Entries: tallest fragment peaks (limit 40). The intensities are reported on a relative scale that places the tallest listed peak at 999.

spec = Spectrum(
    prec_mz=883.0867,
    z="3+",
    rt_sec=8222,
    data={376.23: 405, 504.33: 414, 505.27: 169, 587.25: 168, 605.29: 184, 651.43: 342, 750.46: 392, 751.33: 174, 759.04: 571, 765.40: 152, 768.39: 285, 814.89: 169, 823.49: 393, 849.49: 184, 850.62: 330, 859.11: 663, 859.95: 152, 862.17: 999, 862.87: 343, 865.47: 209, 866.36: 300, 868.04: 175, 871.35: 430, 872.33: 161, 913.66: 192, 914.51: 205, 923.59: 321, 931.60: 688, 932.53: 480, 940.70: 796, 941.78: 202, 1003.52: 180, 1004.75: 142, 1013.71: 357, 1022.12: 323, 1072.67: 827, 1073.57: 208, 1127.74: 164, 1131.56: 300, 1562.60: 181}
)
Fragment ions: y1 376.23, y2 504.33, y2 iso1 505.27, b5-H2O 587.25, b5 605.29, y3 651.43, y11^2 759.04, y4 765.40, b6 768.39, y12-NH3^2 or y12-H2O^2 814.89, y12^2 823.49, y5-NH3 849.49, y13^2 859.11, b14^2 862.87, y5 866.36, b7-NH3 914.51, y6 923.59, b7 or y14-H2O^2 931.60, y14^2 940.70, y15^2 1022.12, b18^2 1072.67, b19-H2O^2 1127.74, b9 1131.56
Peptide: ETFNLYYAESDLDYGTNFQK[+229.1629]
Reliability: 99%
Formula: C118[13C]4H172N25[15N]O40
Calculated monoisotopic mass: 2646.2329 Da
Error: +2.0 ppm
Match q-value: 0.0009
Protein: Ephrin type-A receptor 2 (EPHA2, P29317)
Position in protein: 117-136
Neutral mass: 2646.238 Da

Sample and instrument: Sample: Homo sapiens. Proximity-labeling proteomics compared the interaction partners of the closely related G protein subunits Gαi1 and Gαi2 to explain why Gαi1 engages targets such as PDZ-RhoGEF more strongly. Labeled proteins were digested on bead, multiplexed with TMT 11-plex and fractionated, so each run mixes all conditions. The peptides come from proteins digested with trypsin. The spectra come from Orbitrap Fusion, and fragmentation was by CID. Fragment tolerance: 0.5 m/z.